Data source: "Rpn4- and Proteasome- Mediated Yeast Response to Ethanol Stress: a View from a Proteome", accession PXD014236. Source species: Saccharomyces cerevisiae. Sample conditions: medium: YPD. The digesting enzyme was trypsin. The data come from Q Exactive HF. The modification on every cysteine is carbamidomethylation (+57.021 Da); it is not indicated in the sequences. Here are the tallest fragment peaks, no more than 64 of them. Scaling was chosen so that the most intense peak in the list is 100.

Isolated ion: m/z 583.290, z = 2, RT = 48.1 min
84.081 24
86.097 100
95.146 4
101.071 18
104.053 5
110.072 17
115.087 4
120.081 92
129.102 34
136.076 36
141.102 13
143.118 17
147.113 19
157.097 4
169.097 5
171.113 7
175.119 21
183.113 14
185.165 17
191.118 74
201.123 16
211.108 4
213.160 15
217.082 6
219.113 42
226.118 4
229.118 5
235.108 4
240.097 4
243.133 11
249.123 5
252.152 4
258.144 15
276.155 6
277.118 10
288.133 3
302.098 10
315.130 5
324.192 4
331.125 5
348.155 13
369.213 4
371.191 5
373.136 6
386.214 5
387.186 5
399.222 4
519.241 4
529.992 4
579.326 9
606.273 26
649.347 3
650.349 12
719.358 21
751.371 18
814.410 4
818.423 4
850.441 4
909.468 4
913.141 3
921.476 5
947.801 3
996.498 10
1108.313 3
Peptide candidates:
1) AFEVLSNEEK (99%)
Mods: none
Elemental formula: C51H80N12O19
Calculated monoisotopic mass: 1164.5663 Da
Backbone bonds with an ion: 7 of 9
Source protein: Protein HLJ1 (HLJ1, P48353)
Location: 68-77
Order not fixed by the main ion series: A1-F2, N7-E8
Peak identities:
84.081 24 imm. K-NH3
86.097 100 imm. L/I
95.146 4 n/a
101.071 18 n/a
104.053 5 n/a
110.072 17 n/a
115.087 4 n/a
120.081 92 imm. F
129.102 34 y1-H2O+
136.076 36 n/a
141.102 13 n/a
143.118 17 n/a
147.113 19 y1+
157.097 4 n/a
169.097 5 n/a
171.113 7 n/a
175.119 21 n/a
183.113 14 int. LS-H2O
185.165 17 int. VL-CO
191.118 74 a2+
201.123 16 int. LS
211.108 4 int. EV-H2O
213.160 15 int. VL
217.082 6 n/a
219.113 42 b2+
226.118 4 n/a
229.118 5 int. EV
235.108 4 n/a
240.097 4 n/a
243.133 11 n/a
249.123 5 int. FE-CO
252.152 4 n/a
258.144 15 y2-H2O+
276.155 6 y2+
277.118 10 int. FE
288.133 3 n/a
302.098 10 n/a
315.130 5 n/a
324.192 4 n/a
331.125 5 int. SNE
348.155 13 b3+
369.213 4 n/a
371.191 5 n/a
373.136 6 int. NEE
386.214 5 n/a
387.186 5 y3-H2O+
399.222 4 n/a
519.241 4 y4+
529.992 4 n/a
579.326 9 n/a
606.273 26 y5+
649.347 3 n/a
650.349 12 n/a
719.358 21 y6+
751.371 18 n/a
814.410 4 n/a
818.423 4 y7+
850.441 4 n/a
909.468 4 n/a
913.141 3 n/a
921.476 5 n/a
947.801 3 n/a
996.498 10 n/a
1108.313 3 n/a